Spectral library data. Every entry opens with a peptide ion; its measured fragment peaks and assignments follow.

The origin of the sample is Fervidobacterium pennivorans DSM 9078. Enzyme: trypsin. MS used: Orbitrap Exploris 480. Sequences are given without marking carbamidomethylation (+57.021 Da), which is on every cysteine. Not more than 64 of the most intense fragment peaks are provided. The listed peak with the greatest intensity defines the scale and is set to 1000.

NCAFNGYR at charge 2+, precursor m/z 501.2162
120.081|112 imm. F;
129.102|1000;
130.050|87;
130.086|242;
132.077|216;
133.043|53 imm. C(cam);
136.076|112 imm. Y;
143.118|116;
145.061|90;
147.076|138;
147.113|321;
158.093|52 y1-NH3;
159.076|107;
163.071|106;
169.134|52;
171.113|102;
175.071|227;
175.119|156 y1;
199.180|100;
203.066|167;
209.104|143;
226.552|103;
240.134|87;
242.151|88;
246.107|85;
257.162|68;
258.144|109;
264.118|53;
272.172|183;
275.081|90 b2;
275.135|52;
275.172|63;
280.139|96;
284.197|51;
298.680|91;
316.096|111;
330.167|68;
334.107|56;
334.197|68;
388.257|71;
393.225|49;
395.203|62 y3;
399.718|87;
443.232|71;
459.292|169;
492.226|69;
509.247|108 y4;
514.208|59;
524.276|83;
541.308|106;
542.203|96;
596.351|207;
613.240|201;
639.279|50;
656.313|236 y5;
659.329|187;
667.391|233;
693.406|150;
726.324|118;
727.349|338 y6;
784.500|104;
798.428|84;
831.414|49;
897.364|96
Probability: 99%

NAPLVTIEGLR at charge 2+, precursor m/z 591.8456
120.066|86;
120.080|459;
129.066|91;
129.102|415;
130.086|63;
133.043|68;
136.076|896;
141.066|160;
143.118|68;
147.113|124;
155.081|75;
158.092|622 a2;
171.149|67;
173.129|147;
175.119|209 y1;
183.149|723;
185.165|161;
186.087|208 b2;
187.144|70;
192.102|218;
197.129|135;
199.181|69;
200.140|99;
201.123|112;
210.024|60;
211.144|698;
217.137|70;
226.154|65;
226.553|780;
227.175|60;
230.081|60;
237.122|222;
242.151|270;
244.165|280;
247.107|118;
266.118|67;
276.100|127;
276.161|59;
283.141|183 b3;
310.213|168 internal PLV;
311.140|63;
345.227|175 y3;
393.255|61;
407.228|104;
434.223|138;
474.268|160 y4;
490.300|106 y9-H2O++;
499.306|179 y9++;
549.254|61;
587.353|219 y5;
688.398|861 y6;
696.321|159;
697.356|111;
718.371|67;
769.452|63 y7-H2O;
787.466|1000 y7;
817.432|85;
843.386|357;
900.554|374 y8;
916.512|65;
917.511|71;
942.451|186;
997.601|756 y9;
999.600|72
Probability: 99%

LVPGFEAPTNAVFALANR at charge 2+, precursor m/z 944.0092
120.081|97 imm. F;
127.087|18 internal PG-CO;
129.102|22;
136.075|13;
147.113|12;
155.081|184 internal PG;
171.113|13 internal AV;
172.108|31;
175.119|30 y1;
177.102|30 internal GF-CO;
183.149|17;
185.165|86 a2;
205.097|39 internal GF;
211.144|31;
213.160|36 b2;
226.553|102;
274.155|53;
277.118|42 internal FE;
289.161|23 y2;
302.150|168 internal PGF;
334.138|24 internal GFE;
337.150|17;
348.155|58 internal FEA;
360.199|66 y3;
384.187|24 internal APTN;
385.186|122;
403.197|56;
405.176|27 internal GFEA;
413.180|44;
431.192|240 internal PGFE;
456.227|13;
473.284|41 y4;
474.232|85;
483.253|13 internal PTNAV;
484.214|17;
502.229|248 internal PGFEA;
544.323|48 y5;
587.321|43 y11++;
599.283|15 internal PGFEAP;
615.314|26;
622.841|22 y12++;
691.388|112 y6;
700.357|16;
790.457|89 y7;
828.932|24 y16-H2O++;
829.424|37 y16-NH3++;
837.932|241 y16++;
861.494|80 y8;
885.417|25;
887.455|14;
975.537|54 y9;
984.482|19;
1076.581|57 y10;
1131.569|13;
1155.635|22 y11-H2O;
1156.616|44 y11-NH3;
1173.636|1000 y11;
1244.673|290 y12;
1356.709|15;
1373.718|144 y13;
1520.778|31 y14;
1521.778|32 y14 isotope;
1577.806|47 y15;
1674.870|71 y16
Probability: 99%

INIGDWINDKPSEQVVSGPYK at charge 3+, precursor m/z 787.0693
129.102|36 y1-H2O;
136.075|60 imm. Y;
159.091|26 imm. W;
183.112|23;
200.139|34 a2;
207.113|40;
211.107|19 b2-NH3;
215.139|31;
226.546|86;
228.134|169 b2;
235.108|117;
254.150|22;
272.158|30;
303.170|37;
325.187|40;
343.206|80;
348.190|22;
357.248|22;
359.134|26;
375.163|26;
393.179|39;
405.215|19;
407.227|20 y3;
416.255|21;
449.238|20;
456.284|27;
461.244|24;
464.249|24 y4;
476.781|25;
477.284|40;
478.267|52;
488.247|46;
506.260|102;
518.301|18;
529.307|20;
551.280|39 y5;
574.328|25;
591.354|46;
592.348|43;
601.336|40;
619.344|26;
628.383|33;
650.352|24 y6;
732.403|29;
784.473|27;
785.468|29;
830.927|18 y15++;
855.504|21;
923.967|24 y16++;
952.556|724;
953.560|1000;
1009.996|56 y18++;
1065.636|18;
1066.618|36;
1067.027|29;
1067.575|18;
1122.659|56;
1123.669|126;
1124.052|19;
1190.599|116 y11;
1223.716|39;
1224.714|90;
1318.685|23 y12;
1548.781|18
Probability: 99%

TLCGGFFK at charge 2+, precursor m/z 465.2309
120.081|563 imm. F;
129.102|798 y1-H2O;
130.086|129 y1-NH3;
133.043|117 imm. C(cam);
136.076|472;
141.102|50;
143.118|204;
147.113|218 y1;
169.097|101;
171.113|76;
173.128|73;
175.119|392;
183.113|197;
185.129|69;
185.165|89;
186.123|188;
187.144|1000 a2;
197.129|52 b2-H2O;
199.181|168;
201.123|255;
215.139|128 b2;
226.542|73;
227.175|83;
229.118|48;
231.114|49;
233.165|75;
240.134|66;
243.133|58;
246.182|75;
249.159|169;
273.119|45;
273.156|63;
275.081|140 internal CGG;
277.155|41 y2-NH3;
290.146|72;
294.181|113 y2;
296.197|62;
344.186|63;
359.266|48;
372.228|69;
394.155|96;
403.230|123;
409.716|92;
422.149|67 internal CGGF;
457.266|43;
461.217|62;
488.309|149;
519.270|46;
547.326|79;
550.298|236;
555.293|128 y5;
558.270|178;
590.305|211;
601.394|66;
654.303|113;
663.383|78;
702.441|149;
703.400|52;
705.339|61;
715.321|375 y6;
729.379|78;
761.421|50;
792.426|81;
907.453|224
Probability: 98%